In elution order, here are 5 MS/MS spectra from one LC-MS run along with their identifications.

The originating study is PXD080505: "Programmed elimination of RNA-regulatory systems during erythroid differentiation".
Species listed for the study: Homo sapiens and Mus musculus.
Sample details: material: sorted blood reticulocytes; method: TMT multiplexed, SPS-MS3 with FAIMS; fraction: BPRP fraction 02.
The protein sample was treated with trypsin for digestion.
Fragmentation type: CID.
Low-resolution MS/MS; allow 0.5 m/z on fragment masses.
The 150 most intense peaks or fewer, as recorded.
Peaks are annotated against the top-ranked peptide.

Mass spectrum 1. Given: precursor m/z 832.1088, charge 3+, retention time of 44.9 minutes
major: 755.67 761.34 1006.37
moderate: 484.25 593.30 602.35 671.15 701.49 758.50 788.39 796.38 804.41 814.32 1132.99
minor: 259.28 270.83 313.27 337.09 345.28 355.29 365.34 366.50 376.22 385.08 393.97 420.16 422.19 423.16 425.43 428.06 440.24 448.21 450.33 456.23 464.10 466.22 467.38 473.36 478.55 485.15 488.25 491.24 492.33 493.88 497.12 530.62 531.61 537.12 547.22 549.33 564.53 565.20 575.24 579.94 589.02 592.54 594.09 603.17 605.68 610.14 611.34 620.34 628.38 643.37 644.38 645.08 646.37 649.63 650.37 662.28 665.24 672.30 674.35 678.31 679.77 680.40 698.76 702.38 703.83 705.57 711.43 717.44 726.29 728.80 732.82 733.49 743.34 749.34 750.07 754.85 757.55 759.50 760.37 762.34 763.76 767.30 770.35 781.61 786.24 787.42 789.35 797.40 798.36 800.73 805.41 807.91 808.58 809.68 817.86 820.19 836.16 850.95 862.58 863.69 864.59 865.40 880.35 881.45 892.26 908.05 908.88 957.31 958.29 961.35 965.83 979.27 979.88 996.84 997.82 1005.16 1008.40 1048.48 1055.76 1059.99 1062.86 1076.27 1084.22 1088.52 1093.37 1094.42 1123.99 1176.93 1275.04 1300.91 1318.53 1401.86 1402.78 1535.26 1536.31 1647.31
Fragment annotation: 376.22: y1; 701.49: y11++; 758.50: y12++; 807.91: y13++; 908.05: y15++; 1006.37: y17++; 671.15: y17+++; 1132.99: y20++; 755.67: y20+++; 484.25: b5; 466.22: b5-H2O; 467.38: b5-H2O isotope; 485.15: b5 isotope
Suggested sequence: TEPGVPVSLVNPQPSSGHFSTK(+229.16) - 90%

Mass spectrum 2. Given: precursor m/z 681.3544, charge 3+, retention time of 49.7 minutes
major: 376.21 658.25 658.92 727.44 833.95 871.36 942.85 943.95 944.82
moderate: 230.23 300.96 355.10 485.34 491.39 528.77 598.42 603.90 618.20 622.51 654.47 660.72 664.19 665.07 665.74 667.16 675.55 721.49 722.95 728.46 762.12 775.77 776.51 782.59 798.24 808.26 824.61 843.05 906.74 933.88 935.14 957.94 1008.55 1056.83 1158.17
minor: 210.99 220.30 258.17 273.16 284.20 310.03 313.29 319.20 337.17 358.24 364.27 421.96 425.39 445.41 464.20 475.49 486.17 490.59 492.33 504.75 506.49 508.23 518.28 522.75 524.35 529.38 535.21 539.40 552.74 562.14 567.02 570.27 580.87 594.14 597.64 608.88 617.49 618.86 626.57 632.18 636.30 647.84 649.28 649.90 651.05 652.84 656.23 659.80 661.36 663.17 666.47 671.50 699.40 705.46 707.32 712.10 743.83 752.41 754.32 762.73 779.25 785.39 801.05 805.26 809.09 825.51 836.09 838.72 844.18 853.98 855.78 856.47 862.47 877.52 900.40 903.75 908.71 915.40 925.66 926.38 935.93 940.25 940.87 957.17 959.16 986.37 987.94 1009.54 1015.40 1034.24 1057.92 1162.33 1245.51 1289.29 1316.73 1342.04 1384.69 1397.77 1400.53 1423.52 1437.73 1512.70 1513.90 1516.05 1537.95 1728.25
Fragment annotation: 376.21: y1; 491.39: y2; 721.49: y4; 528.77: y7++; 622.51: y9++; 658.25: y10++; 722.95: y11++; 836.09: y13++; 871.36: y14++; 485.34: b3; 598.42: b4; 727.44: b5; 618.20: b10++; 661.36: b11++; 776.51: b13++; 833.95: b14++; 675.55: precursor-H2O+++; 486.17: b3 isotope; 492.33: y2 isotope; 728.46: b5 isotope
Suggested sequence: (+229.16)-AALLEAGMPESTEDK(+229.16) + a sodium ion in place of a proton (+21.982 Da) (site open) - 90%

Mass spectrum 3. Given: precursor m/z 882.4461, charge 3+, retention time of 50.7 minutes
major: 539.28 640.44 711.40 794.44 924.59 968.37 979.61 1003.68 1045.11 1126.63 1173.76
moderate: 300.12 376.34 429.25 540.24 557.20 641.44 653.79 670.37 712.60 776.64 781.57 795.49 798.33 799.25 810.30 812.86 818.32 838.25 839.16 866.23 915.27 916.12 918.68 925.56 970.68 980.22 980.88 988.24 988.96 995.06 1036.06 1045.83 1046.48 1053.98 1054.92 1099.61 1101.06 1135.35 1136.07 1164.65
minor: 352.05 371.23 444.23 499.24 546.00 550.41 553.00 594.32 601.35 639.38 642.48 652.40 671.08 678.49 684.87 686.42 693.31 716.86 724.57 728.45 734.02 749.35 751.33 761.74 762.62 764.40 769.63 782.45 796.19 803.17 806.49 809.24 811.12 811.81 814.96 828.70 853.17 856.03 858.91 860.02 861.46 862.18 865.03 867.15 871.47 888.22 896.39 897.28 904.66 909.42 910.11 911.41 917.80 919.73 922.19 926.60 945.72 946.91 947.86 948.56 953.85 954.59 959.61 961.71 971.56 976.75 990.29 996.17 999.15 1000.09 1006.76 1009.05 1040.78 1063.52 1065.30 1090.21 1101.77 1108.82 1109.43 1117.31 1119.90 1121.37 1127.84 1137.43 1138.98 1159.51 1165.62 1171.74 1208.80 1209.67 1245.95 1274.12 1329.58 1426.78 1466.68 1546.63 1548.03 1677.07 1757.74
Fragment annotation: 376.34: y1; 539.28: y2; 640.44: y3; 711.40: y4; 970.68: y6; 1099.61: y7; 924.59: y14++; 988.96: y15++; 1045.11: y16++; 1173.76: y18++; 300.12: b2; 429.25: b3; 557.20: b4; 670.37: b5; 798.33: b6; 1546.63: b13; 838.25: b14++; 968.37: b16++; 1003.68: b17++; 1053.98: b18++; 1135.35: b19++; 979.61: y15-H2O++; 652.40: b5-H2O; 1126.63: b19-H2O++; 540.24: y2 isotope; 641.44: y3 isotope; 712.60: y4 isotope; 799.25: b6 isotope; 971.56: y6 isotope
Suggested sequence: IWEQIQPDLHTNAEC(+57.02)VATYK(+229.16) - 99%

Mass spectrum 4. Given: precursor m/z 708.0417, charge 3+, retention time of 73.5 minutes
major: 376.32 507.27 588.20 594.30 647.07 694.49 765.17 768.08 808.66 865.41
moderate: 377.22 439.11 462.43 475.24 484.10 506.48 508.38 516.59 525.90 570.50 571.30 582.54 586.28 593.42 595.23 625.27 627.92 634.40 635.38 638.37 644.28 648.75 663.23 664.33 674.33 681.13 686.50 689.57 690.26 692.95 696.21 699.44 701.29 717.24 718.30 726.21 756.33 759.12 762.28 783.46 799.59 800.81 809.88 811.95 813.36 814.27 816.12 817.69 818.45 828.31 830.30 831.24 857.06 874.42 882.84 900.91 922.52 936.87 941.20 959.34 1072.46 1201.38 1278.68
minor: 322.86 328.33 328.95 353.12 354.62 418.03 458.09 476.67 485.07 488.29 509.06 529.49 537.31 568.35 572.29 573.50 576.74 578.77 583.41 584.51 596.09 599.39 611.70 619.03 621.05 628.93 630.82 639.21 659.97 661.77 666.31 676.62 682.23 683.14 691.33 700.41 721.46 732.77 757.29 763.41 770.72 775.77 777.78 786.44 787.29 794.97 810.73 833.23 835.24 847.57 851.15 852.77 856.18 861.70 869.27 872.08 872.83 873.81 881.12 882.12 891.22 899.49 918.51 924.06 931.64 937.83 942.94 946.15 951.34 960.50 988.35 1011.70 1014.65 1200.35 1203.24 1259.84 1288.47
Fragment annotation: 376.32: y1; 507.27: y2; 594.30: y3; 922.52: y6; 525.90: y7++; 582.54: y8++; 647.07: y9++; 768.08: y11++; 588.20: b5; 717.24: b6; 830.30: b7; 959.34: b8; 1072.46: b9; 644.28: b11++; 765.17: b13++; 808.66: b14++; 874.42: b15++; 690.26: y4-NH3; 818.45: y5-NH3; 694.49: y10-H2O++; 813.36: b7-NH3; 635.38: b11-H2O++; 699.44: b12-H2O++; 865.41: b15-H2O++ or b15-NH3++; 377.22: y1 isotope; 508.38: y2 isotope; 595.23: y3 isotope; 691.33: y4-NH3 isotope; 814.27: b7-NH3 isotope; 831.24: b7 isotope; 960.50: b8 isotope
Suggested sequence: TMQNLEIELQSQLSMK(+229.16) - 99%

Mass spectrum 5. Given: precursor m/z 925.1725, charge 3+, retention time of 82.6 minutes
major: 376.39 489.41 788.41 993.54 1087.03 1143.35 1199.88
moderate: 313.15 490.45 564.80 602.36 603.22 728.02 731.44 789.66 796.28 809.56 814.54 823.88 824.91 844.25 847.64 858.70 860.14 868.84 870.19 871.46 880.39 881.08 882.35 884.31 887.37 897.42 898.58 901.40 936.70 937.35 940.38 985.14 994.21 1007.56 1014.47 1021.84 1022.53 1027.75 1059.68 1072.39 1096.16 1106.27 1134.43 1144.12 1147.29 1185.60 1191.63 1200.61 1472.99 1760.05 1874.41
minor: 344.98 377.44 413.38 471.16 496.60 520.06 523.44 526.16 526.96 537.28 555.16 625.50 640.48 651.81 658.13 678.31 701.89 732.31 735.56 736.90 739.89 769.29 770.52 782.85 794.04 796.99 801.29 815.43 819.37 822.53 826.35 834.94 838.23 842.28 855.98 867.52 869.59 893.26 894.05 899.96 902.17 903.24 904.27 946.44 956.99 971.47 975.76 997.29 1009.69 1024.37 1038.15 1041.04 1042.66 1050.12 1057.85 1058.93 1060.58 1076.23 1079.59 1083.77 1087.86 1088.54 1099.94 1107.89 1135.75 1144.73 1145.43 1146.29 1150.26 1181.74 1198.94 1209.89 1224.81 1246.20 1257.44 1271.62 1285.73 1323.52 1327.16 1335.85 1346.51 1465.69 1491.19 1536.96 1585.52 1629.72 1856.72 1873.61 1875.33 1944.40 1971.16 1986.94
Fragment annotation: 376.39: y1; 489.41: y2; 602.36: y3; 731.44: y4; 788.41: y5; 1014.47: y7; 844.25: y14++; 471.16: b5; 1346.51: b14; 823.88: b17++; 880.39: b18++; 937.35: b19++; 993.54: b20++; 1087.03: b22++; 1143.35: b23++; 1199.88: b24++; 796.28: b8-H2O; 897.42: b9-H2O; 871.46: b18-H2O++; 901.40: y6 or y15++; 1134.43: b23-H2O++ or b23-NH3++; 377.44: y1 isotope; 490.45: y2 isotope; 603.22: y3 isotope; 732.31: y4 isotope
Suggested sequence: VATAQDDITGDGTTSNVLIIGELLK(+229.16) - 99%